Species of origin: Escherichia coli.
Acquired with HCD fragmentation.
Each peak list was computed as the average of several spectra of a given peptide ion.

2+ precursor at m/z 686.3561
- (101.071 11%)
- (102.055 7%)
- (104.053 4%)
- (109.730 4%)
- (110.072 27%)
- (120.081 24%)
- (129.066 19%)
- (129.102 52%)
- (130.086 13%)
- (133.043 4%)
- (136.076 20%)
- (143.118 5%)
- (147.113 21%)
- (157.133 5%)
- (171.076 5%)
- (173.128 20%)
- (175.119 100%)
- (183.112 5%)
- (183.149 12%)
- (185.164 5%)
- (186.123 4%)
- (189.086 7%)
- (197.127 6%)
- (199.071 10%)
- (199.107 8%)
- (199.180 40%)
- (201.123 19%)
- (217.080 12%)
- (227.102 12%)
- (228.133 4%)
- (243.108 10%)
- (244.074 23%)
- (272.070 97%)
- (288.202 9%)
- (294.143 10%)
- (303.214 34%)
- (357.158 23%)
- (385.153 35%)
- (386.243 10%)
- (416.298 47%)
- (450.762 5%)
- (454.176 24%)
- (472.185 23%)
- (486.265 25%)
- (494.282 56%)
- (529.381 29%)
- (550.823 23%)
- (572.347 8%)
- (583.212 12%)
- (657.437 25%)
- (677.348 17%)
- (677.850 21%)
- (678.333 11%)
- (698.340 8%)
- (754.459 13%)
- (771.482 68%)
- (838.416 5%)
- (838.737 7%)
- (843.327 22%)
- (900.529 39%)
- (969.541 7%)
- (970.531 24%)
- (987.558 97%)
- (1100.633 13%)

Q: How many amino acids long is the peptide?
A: Residues: 11.

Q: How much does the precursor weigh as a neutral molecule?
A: It comes to 1370.698 Da, via (m/z − 1.00728) × 2.

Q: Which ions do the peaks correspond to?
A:
175.119  y1 +R
303.214  y2 +K
416.298  y3 +L
529.381  y4 +I
657.437  y5 +Q
771.482  y6 +N
386.243  y6(2+)
900.529  y7 +E
450.762  y7(2+)
987.558  y8 +S
494.282  y8(2+)
1100.633  y9 +I
550.823  y9(2+)
272.070  b2 +E(-18.01)C(+57.02)
385.153  b3 +I
472.185  b4 +S
843.327  b7 +ENQ
754.459  y6-NH3
969.541  y8-H2O
970.531  y8-NH3
454.176  b4-H2O
583.212  b5-H2O
244.074  a2
357.158  a3
677.348  p-H2O(2+)
677.850  p-NH3(2+)
173.128  int(IS-CO)
183.112  int(IS-H2O)
189.086  int(SE-CO)
199.071  int(SE-H2O)
201.123  int(IS)
217.080  int(SE)
243.108  int(NQ)
101.071  imm. Q
102.055  imm. E
133.043  imm. C(cam)

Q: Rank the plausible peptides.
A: E(-18.01)C(+57.02)ISENQILKR
Confidence in the match: 99%

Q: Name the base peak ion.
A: m/z 175.119 = y1; the last residue (R), charge 1+.